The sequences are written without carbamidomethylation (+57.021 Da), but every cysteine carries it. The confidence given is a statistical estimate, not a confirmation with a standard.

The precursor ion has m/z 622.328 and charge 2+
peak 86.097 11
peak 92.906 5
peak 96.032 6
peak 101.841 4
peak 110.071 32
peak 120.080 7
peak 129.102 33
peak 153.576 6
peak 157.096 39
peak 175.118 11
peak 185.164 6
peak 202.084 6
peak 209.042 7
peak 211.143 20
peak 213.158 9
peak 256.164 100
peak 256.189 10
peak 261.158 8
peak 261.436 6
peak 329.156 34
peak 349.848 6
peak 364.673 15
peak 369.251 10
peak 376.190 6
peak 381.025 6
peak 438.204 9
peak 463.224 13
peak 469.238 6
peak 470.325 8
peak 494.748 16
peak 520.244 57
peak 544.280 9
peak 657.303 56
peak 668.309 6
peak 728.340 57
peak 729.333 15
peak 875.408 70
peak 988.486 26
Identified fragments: {"175.118": "y1+ +R", "376.190": "y4+ +GSG", "463.224": "y5+ +S", "520.244": "y6+ +G", "657.303": "y7+ +H", "329.156": "y7++", "728.340": "y8+ +A", "364.673": "y8++", "875.408": "y9+ +F", "438.204": "y9++", "988.486": "y10+ +L", "494.748": "y10++", "544.280": "y11++ +V", "157.096": "b2+ +GV", "256.164": "b3+ +V", "369.251": "b4+ +L", "129.102": "a2+", "185.164": "int VL-CO", "213.158": "int VL", "261.158": "int LF", "86.097": "imm L/I", "110.071": "imm H", "120.080": "imm F"}
Likeliest peptide: GVVLFAHGSGSGR (prob. 99%)
Modified residues: none
Calculated mass: 1242.6469 Da
Intensity explained: 84%
Backbone bonds with an ion: 9 of 12
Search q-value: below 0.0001
From protein: AB hydrolase-1 domain-containing protein (NITMOv2_3837, A0A0K2GH09)
Position in protein: 29-41
Taxon: Nitrospira moscoviensis
Order not fixed by the main ion series: G1-V2, G10-G12

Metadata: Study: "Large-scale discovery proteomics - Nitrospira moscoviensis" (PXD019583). Sample origin: Nitrospira moscoviensis. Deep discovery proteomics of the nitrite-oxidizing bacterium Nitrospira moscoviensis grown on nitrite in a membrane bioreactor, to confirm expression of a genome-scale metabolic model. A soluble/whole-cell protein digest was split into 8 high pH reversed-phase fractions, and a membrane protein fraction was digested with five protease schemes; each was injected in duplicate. Sample details: run type: fraction series; strain: M-1; genome: NZ_CP011801.1; material: cells; medium: NOB mineral salts medium with nitrite; setting: membrane bioreactor, steady state; extract: soluble protein fraction, high pH reversed-phase fractionated; fraction: high pH fraction 6. Protease for the digest: trypsin. Mass spectrometer: Q Exactive.